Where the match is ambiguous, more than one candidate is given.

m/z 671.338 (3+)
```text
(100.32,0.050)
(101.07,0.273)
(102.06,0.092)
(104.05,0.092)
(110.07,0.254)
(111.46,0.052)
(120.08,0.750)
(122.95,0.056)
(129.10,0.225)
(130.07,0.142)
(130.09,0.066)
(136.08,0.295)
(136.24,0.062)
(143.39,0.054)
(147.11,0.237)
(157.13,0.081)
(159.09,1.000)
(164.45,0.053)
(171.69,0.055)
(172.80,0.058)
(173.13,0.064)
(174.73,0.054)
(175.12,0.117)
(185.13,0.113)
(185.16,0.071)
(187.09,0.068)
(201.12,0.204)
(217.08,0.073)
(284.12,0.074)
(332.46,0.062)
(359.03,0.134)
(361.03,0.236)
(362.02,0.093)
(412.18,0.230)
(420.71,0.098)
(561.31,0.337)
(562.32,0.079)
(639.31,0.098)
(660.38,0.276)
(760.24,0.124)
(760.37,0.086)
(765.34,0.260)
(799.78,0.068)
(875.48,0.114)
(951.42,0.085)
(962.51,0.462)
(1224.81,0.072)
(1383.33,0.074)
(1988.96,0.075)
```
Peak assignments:
- 175.12: y1
- 561.31: y4
- 660.38: y5
- 875.48: y7
- 962.51: y8
- 284.12: b3
- 412.18: b4
- 765.34: b7
- 951.42: b8
- 101.07: Imm-Q
- 159.09: Imm-W
ID: DPAQPQQWVSSQVLLC[Carbamidomethyl]R
Conf.: very high, 99%
Runners-up: n/a
Calculated mass: 2010.9945 Da
Cleavages seen: 9 of 16
Protein's organism: Mus musculus
Measured neutral mass: 2010.992 Da
Residues the ladder does not order: D1-A3, P5-Q7, S11-Q12, L14-C16

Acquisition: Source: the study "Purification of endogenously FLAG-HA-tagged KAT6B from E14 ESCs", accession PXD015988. The sample was taken from Mus musculus. Recorded for this sample: strain: E14 embryonic stem cells; material: nuclear extract; genotype: endogenous N-terminal FLAG-HA-tagged Kat6b; treatment: FLAG affinity purification, bait KAT6B; extract: anti-FLAG pull-down eluate, in-gel trypsin digest. Proteins were cut into peptides with trypsin. The peptide ions were fragmented by HCD; the mass spectrometer was Orbitrap Fusion Lumos.